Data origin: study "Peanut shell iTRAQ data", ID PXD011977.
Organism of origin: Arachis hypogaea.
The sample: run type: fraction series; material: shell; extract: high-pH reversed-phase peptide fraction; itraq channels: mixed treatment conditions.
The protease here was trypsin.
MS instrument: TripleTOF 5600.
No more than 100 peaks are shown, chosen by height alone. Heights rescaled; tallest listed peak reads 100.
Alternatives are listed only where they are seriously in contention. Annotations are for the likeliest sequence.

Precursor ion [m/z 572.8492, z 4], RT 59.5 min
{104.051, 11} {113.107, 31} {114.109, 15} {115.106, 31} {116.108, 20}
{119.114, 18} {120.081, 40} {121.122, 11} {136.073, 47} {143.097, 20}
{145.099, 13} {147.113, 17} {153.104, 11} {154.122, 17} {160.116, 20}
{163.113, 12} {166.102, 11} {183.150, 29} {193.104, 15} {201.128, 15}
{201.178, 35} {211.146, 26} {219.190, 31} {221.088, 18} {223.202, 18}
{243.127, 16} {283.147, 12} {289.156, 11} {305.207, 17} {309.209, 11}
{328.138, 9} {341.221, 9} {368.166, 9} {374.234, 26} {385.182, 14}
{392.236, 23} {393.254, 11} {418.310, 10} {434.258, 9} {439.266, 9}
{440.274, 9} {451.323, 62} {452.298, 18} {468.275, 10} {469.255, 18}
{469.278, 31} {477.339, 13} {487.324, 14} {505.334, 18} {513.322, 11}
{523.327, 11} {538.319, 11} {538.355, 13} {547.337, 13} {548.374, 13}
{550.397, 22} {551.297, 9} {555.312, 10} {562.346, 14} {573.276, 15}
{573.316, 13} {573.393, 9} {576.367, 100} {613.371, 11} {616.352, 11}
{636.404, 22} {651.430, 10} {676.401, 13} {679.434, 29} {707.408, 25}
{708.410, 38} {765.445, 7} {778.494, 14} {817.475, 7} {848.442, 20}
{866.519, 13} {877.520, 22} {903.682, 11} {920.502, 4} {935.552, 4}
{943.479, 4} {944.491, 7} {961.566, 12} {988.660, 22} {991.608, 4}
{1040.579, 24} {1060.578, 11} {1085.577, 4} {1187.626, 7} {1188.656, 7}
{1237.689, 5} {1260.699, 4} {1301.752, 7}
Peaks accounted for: y1 +K(+304.21) at 451.323, y2 +V at 550.397, y3 +E at 679.434, y4 +V at 778.494, b2 +(+304.21)-SL at 505.334, b3 +A at 576.367, b4 +M at 707.408, b6 +IG at 877.520, b7 +Y at 1040.579, b8 +F at 1187.626, b2-H2O at 487.324, a2 at 477.339, a3 at 548.374, imm(M) at 104.051, reporter ion at 113.107, reporter ion at 114.109, reporter ion at 115.106, reporter ion at 116.108, reporter ion at 119.114, reporter ion at 121.122
First choice: (+304.21)-SLAMIGYFIPLVEVK(+304.21) (prob. 99%)
PTMs: an iTRAQ 8-plex tag on the N-terminus and an iTRAQ 8-plex tag on K15
Formula: C95[13C]14H178N22[15N]2O26S
Theoretical neutral mass: 2287.3475 Da
Cleavages seen: 10 of 14
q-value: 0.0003
Order not shown by the fragments: S1-L2, I5-G6, I9-L11